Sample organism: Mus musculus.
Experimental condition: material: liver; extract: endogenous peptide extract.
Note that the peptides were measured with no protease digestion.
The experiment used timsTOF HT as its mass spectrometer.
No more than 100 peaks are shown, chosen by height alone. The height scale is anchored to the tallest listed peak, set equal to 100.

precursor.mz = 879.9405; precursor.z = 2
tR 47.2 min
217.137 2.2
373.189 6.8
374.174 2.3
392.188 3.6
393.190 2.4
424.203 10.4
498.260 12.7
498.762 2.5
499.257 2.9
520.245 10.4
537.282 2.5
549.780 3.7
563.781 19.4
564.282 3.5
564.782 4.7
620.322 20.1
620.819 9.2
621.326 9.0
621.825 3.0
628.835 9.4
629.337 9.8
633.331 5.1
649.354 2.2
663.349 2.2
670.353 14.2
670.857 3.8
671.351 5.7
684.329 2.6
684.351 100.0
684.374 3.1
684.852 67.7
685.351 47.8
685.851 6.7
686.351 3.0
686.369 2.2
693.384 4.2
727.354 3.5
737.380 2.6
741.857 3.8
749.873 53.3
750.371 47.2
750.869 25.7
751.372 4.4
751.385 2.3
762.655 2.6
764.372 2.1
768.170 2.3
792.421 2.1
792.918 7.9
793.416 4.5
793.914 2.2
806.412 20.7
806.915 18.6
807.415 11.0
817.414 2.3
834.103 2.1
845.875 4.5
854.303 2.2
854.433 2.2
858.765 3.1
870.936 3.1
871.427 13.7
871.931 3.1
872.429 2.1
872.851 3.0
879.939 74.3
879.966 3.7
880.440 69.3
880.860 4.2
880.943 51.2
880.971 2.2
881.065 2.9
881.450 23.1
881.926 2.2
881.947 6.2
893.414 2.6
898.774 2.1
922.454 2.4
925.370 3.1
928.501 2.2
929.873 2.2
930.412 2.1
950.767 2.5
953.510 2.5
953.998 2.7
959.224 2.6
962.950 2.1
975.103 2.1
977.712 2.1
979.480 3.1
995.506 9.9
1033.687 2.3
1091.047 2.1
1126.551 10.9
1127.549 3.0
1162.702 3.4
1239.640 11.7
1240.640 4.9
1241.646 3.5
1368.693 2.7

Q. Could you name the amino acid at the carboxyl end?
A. It is glutamate (E).

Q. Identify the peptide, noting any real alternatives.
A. (+42.01)-MLHLRSSQMLQMLE
Estimated confidence: very high, 99%
Other candidates: none close

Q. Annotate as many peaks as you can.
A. y(3)-H2O 374.17; y(3) 392.19; b(3) 424.20; b(8)^2 498.26; b(8)^2 isotope 498.76; y(4) 520.25; b(4) 537.28; b(9)^2 563.78; b(9)^2 isotope 564.28; b(9)^2 2nd isotope 564.78; b(10)^2 620.32; b(10)^2 isotope 620.82; b(10)^2 2nd isotope 621.33; b(10)^2 3rd isotope 621.83; y(5) 633.33; b(11)^2 684.35; b(11)^2 isotope 684.85; b(11)^2 2nd isotope 685.35; b(11)^2 3rd isotope 685.85; b(5) 693.38; b(12)^2 749.87; b(12)^2 isotope 750.37; b(12)^2 2nd isotope 750.87; b(12)^2 3rd isotope 751.37; y(6) 764.37; b(13)^2 806.41; b(13)^2 isotope 806.92; b(13)^2 2nd isotope 807.42; prec-H2O^2 870.94; prec-NH3^2 871.43; prec-NH3^2 isotope 871.93; prec-NH3^2 2nd isotope 872.43; prec^2 879.94; prec^2 isotope 880.44; prec^2 2nd isotope 880.94; prec^2 3rd isotope 881.45; b(8) 995.51; b(9) 1126.55; b(9) isotope 1127.55; b(10) 1239.64; b(10) isotope 1240.64; b(10) 2nd isotope 1241.65

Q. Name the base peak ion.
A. For m/z 684.351, the assignment is b(11)^2: the first 11 residues (MLHLRSSQMLQ), charge 2+.

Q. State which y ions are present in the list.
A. y3, y4, y5 and y6.

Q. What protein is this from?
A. Glycine N-acyltransferase-like protein (Gm4952, Q5FW57), residues 1 to 14.